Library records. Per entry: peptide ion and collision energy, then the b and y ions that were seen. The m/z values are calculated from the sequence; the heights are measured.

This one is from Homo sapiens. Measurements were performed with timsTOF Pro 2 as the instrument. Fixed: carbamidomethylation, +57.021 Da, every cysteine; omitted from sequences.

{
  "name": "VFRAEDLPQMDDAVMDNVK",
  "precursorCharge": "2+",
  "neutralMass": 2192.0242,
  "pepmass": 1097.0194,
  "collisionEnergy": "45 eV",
  "peak_list": [[360.224,776,"y(3)"],[606.292,408,"y(5)"],[718.352,1000,"b(6)"],[776.397,316,"y(7)"],[891.424,697,"y(8)"],[1006.451,132,"y(9)"],[1362.603,592,"y(12)"],[1417.642,763,"b(12)"],[1475.687,447,"y(13)"]]
}

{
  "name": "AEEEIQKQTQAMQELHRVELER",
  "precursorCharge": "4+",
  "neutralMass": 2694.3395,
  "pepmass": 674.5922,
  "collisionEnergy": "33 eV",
  "peak_list": [[323.182,791,"y(5) 2+"],[459.172,179,"b(4)"],[526.304,149,"y(8) 2+"],[546.288,761,"y(4)"],[572.256,388,"b(5)"],[593.291,911,"b(10) 2+"],[645.357,537,"y(5)"],[654.855,463,"y(10) 2+"],[700.315,328,"b(6)"],[720.375,299,"y(11) 2+"],[755.893,911,"y(12) 2+"],[819.923,478,"y(13) 2+"],[870.447,149,"y(14) 2+"],[934.476,1000,"y(15) 2+"],[998.523,149,"y(16) 2+"],[1062.553,358,"y(17) 2+"]]
}

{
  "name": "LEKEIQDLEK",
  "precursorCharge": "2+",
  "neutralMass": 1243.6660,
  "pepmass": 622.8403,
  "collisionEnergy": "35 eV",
  "peak_list": [[389.239,288,"y(3)"],[500.271,625,"b(4)"],[504.266,650,"y(4)"],[613.356,962,"b(5)"],[632.325,1000,"y(5)"],[741.414,300,"b(6)"],[745.409,575,"y(6)"],[856.441,125,"b(7)"],[874.452,125,"y(7)"],[1002.547,325,"y(8)"]]
}